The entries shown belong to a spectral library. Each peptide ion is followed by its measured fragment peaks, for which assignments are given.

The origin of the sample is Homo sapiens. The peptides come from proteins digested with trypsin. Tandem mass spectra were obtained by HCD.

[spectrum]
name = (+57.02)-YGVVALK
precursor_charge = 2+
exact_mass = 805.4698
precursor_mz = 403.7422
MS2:
[193.097,100.0] a1;
[72.081,98.9] imm V;
[86.097,77.1] imm L/I;
[129.102,63.2] y1-H2O;
[136.075,41.7] imm Y;
[84.081,37.1] imm K-NH3;
[120.081,34.5];
[148.075,33.0];
[70.066,30.8];
[147.113,28.1] y1;
[175.119,24.4];
[221.128,24.2];
[586.390,21.6] y6;
[74.061,18.0];
[130.086,16.7] y1-NH3;
[171.112,16.4] internal-VA;
[110.072,15.5];
[331.233,15.5] y3;
[430.303,14.6] y4;
[256.165,13.3] internal-GVV;
[327.202,12.7] internal-GVVA;
[260.197,12.4] y2;
[233.092,11.2];
[278.113,11.2] b2;
[143.118,10.1] internal-VA-CO;
[84.045,9.4];
[598.393,9.2];
[226.252,8.6];
[205.097,8.5];
[249.123,7.9];
[228.170,7.8];
[529.370,7.8] y5;
[112.087,7.7];
[75.056,7.5];
[210.025,7.1];
[87.056,7.0];
[226.265,6.4];
[221.103,6.3];
[270.181,6.2] internal-VVA;
[540.362,6.0]
Match confidence: very likely, 85%